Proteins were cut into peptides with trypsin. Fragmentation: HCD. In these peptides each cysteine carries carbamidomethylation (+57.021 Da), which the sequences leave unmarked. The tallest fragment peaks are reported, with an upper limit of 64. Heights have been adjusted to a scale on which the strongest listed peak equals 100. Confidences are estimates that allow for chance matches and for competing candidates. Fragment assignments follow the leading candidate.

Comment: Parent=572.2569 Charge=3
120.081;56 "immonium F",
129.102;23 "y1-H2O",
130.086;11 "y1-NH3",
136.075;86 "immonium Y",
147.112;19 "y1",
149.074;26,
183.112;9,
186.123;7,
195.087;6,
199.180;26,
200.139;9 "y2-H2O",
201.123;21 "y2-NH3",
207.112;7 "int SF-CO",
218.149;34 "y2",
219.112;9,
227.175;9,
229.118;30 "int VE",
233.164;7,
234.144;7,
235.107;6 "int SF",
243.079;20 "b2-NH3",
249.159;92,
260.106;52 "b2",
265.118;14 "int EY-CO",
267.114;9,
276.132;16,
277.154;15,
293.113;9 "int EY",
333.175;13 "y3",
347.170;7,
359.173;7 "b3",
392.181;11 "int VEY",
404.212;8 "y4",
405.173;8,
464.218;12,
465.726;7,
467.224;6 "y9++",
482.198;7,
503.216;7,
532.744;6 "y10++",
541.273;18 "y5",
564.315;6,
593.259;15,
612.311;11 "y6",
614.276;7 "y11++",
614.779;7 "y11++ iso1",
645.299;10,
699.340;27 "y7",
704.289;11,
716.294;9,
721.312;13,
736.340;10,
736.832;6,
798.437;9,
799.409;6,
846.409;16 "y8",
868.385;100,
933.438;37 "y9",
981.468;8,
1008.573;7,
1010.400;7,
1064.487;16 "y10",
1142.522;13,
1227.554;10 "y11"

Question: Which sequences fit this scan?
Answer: MQVEYMSFSAHADAK
Reliability: 0.99

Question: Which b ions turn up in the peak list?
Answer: b2 and b3.